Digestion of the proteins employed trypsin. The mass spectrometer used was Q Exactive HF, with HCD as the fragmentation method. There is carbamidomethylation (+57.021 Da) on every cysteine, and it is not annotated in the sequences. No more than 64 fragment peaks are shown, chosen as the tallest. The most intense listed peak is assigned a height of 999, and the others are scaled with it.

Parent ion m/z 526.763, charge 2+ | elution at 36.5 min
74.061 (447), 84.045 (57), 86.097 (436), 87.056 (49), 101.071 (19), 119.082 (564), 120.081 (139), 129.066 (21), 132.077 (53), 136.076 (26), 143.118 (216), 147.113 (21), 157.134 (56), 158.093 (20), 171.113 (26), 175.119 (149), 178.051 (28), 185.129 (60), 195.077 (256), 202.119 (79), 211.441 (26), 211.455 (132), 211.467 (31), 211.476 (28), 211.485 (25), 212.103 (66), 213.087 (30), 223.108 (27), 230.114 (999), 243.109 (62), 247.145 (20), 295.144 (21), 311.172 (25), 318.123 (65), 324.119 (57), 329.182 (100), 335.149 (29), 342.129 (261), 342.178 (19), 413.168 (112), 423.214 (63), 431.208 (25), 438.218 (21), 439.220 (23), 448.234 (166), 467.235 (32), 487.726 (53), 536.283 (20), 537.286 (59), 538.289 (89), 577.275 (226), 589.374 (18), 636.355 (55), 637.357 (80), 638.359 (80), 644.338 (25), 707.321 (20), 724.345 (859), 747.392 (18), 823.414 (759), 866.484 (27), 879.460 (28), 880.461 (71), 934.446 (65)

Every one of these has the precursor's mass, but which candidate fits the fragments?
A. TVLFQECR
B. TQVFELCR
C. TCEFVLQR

B
In terms of matched b and y ions, the counts are 2 for A, 8 for B and 1 for C.

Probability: 0.99
What each peak is: a1 (74.061); immonium E-H2O (84.045); immonium L/I (86.097); immonium Q (101.071); immonium F (120.081); y1-NH3 (158.093); y1 (175.119); a2 (202.119); b2-H2O (212.103); b2-NH3 (213.087); b2 (230.114); VF internal (247.145); b3-H2O (311.172); y2-NH3 (318.123); b3 (329.182); y2 (335.149); y3-NH3 (431.208); y3 (448.234); y7-H2O++ (467.235); y4 (577.275); y5-NH3 (707.321); y5 (724.345); y6 (823.414); y7-NH3 (934.446)